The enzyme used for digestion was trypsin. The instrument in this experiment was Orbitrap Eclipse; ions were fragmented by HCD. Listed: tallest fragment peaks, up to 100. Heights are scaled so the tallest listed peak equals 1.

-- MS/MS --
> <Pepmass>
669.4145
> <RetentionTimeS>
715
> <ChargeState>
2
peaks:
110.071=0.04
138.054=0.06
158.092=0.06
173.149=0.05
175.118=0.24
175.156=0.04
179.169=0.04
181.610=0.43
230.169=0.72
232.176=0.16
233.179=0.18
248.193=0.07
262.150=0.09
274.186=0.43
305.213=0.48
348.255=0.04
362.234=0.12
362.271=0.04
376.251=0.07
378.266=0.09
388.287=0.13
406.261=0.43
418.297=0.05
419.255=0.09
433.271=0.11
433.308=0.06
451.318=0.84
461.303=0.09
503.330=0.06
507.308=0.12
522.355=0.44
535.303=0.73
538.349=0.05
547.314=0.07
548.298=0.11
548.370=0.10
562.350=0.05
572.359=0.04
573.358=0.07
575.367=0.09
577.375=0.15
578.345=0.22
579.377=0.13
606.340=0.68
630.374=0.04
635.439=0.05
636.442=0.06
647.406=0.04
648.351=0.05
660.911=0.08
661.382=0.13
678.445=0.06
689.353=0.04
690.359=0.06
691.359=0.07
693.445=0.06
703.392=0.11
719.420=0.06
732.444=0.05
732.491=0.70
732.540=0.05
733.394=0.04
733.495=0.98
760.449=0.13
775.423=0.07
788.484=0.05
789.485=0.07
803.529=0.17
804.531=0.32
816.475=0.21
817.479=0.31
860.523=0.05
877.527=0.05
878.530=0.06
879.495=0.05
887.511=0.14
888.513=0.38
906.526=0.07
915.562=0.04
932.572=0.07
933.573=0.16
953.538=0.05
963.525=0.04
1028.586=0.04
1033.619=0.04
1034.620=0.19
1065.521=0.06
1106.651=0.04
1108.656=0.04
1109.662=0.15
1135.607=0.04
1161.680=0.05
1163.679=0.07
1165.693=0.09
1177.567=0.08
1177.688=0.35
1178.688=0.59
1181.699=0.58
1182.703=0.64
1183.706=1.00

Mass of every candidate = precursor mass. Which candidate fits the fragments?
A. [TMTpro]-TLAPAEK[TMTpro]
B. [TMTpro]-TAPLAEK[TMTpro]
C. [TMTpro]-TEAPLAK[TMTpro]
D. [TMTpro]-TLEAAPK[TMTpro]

Option C: [TMTpro]-TEAPLAK[TMTpro]. b and y ions with a match: 4 for A, 4 for B, 12 for C and 6 for D.

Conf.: almost certain
Fragment matches: 305.213 [cleaved tag], 378.266 [a1], 406.261 [b1], 433.308 [y1-H2O], 451.318 [y1], 507.308 [a2], 522.355 [y2], 535.303 [b2], 578.345 [a3], 606.340 [b3], 635.439 [y3], 703.392 [b4], 732.491 [y4], 788.484 [a5], 803.529 [y5], 816.475 [b5], 887.511 [b6], 932.572 [y6]